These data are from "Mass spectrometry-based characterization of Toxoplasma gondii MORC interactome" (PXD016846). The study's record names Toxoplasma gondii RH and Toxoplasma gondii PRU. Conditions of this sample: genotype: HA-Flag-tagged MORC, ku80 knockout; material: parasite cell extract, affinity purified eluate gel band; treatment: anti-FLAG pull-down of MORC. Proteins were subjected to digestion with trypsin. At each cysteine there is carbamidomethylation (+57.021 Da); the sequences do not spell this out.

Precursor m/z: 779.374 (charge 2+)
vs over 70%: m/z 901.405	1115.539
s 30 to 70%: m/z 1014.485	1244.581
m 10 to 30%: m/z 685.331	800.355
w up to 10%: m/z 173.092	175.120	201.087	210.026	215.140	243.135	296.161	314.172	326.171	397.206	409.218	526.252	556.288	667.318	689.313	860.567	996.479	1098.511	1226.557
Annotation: {"y1": 175.120, "y3": 409.218, "y4": 556.288, "y5": 685.331, "y6": 800.355, "y7": 901.405, "y8": 1014.485, "y9": 1115.539, "y10": 1244.581, "b2": 201.087, "b3": 314.172, "y5-H2O": 667.318, "y8-H2O": 996.479, "y9-NH3": 1098.511, "b3-H2O": 296.161, "b5-H2O": 526.252, "a2": 173.092, "internal TL": 215.140, "internal LE": 243.135}
Assignment: EALETLTDEFYAR
How sure: high, 99%
Other candidates: none close
Calculated monoisotopic mass: 1556.7359 Da | Share of listed intensity explained: 96% | Backbone bonds with an ion: 10 of 12 | Organism: Toxoplasma gondii